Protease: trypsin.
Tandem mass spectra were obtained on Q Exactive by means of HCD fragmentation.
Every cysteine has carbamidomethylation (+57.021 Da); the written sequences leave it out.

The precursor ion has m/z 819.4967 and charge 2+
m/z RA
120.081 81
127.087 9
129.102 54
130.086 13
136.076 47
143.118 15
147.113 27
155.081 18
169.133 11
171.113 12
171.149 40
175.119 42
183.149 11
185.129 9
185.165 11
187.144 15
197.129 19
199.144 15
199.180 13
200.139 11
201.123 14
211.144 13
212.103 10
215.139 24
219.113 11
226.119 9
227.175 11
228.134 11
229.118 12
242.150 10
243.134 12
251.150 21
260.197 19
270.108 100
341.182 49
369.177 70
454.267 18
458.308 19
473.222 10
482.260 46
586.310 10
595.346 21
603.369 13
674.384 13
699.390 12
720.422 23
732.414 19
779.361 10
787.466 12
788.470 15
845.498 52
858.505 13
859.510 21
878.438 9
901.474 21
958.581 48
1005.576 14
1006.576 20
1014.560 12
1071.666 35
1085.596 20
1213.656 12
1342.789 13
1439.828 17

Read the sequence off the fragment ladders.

The precursor, m/z 819.4967 with charge state 2+, has neutral mass 1636.979 Da.

From the C-terminus, the y series, with water plus one proton (19.018) as its origin:
y1 147.113: +128.095 = K
y2 260.197: +113.084 = L/I
y ion 603.369: +343.172 = a gap, left open
y ion 732.414: +129.045 = E
y ion 845.498: +113.084 = L/I
y ion 958.581: +113.083 = L/I
y ion 1071.666: +113.085 = L/I
y ion 1342.789: +271.123 = a gap that fits D + R (order open)
y ion 1439.828: +97.039 = P
Interval from the last y ion to the full peptide (MH+): 198.16 = a gap, left open

Partial sequence: (198.16 Da)P(271.123 Da)LLLE(343.172 Da)LK. Leu and Ile weigh the same, so both are written L.

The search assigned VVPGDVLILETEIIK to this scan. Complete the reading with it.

The gap of 198.16 is VV, calculated 198.137.
The gap of 271.123 is GDV, calculated 271.117.
The gap of 343.172 is TEI, calculated 343.174.
The whole peptide comes to 1636.965 Da, against 1636.979 measured.

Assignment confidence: confident, 99%
Fragment annotation:
ion	m/z
y1-18	129.102
y1-17	130.086
y1	147.113
a2	171.149
b2	199.144
y2	260.197
internal-PGD	270.108
internal-VPGD	369.177
internal-LETE	473.222
internal-PGDVL	482.260
internal-PGDVLI	595.346
y5	603.369
y13^2	720.422
y6	732.414
y7	845.498
y8	958.581
y9	1071.666
y12	1342.789
y13	1439.828